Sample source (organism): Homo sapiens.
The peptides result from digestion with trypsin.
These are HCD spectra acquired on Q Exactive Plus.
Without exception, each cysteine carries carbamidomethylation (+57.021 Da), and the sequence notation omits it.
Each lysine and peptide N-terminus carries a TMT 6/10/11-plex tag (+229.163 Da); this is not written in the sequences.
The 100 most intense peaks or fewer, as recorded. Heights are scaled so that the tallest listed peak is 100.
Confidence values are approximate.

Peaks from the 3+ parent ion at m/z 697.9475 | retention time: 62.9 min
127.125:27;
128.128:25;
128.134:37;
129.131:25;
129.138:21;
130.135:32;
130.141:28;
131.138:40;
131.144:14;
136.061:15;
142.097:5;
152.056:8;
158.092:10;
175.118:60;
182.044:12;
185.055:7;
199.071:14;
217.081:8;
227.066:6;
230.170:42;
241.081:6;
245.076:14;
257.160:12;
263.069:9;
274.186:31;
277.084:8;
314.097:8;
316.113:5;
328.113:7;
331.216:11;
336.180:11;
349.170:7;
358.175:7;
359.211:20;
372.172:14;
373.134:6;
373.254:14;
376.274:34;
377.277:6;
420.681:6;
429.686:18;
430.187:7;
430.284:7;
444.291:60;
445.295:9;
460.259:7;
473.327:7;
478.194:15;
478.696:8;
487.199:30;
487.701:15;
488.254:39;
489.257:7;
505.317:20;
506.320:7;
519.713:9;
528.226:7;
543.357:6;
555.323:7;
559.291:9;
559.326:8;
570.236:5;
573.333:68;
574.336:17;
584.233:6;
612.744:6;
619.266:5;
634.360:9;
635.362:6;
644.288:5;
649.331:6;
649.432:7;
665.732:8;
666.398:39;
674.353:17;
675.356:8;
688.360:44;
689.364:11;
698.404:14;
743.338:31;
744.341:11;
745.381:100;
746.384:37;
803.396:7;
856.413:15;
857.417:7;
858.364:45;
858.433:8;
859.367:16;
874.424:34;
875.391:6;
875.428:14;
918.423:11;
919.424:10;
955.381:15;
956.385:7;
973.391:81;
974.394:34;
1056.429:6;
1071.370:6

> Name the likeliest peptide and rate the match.
EEAS(ph)DDDM(ox)EGDEAVVR
Assignment confidence: 99%

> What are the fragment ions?
y1	175.12
y2	274.19
y3	373.25
y4	444.29
y5	573.33
y6	688.36
y7	745.38
y8	874.42
b1	359.21
b2	488.25
b3	559.29
b7	1071.37
y1-17	158.09
y2-17	257.16
y5-18	555.32
y8-18	856.41
b5-98	743.34
b6-98	858.36
b7-98	973.39
a1	331.22
a2	460.26
internal DE-28	217.08
internal DE-18	227.07
internal DE	245.08
internal DM(ox)	263.07
internal M(ox)E	277.08
internal DEA	316.11
internal GDEA	373.13
whole tag	230.17
reporter ion	127.13
reporter ion	128.13
reporter ion	128.13
reporter ion	129.13
reporter ion	129.14
reporter ion	130.14
reporter ion	130.14
reporter ion	131.14
reporter ion	131.14
y4 13C	445.30
b2 13C	489.26
y5 13C	574.34
y6 13C	689.36
b5-98 13C	744.34
y7 13C	746.38
y8-18 13C	857.42
b6-98 13C	859.37
y8 13C	875.43
b7-98 13C	974.39

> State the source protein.
U5 small nuclear ribonucleoprotein 200 kDa helicase (SNRNP200, O75643), residues 222 to 237.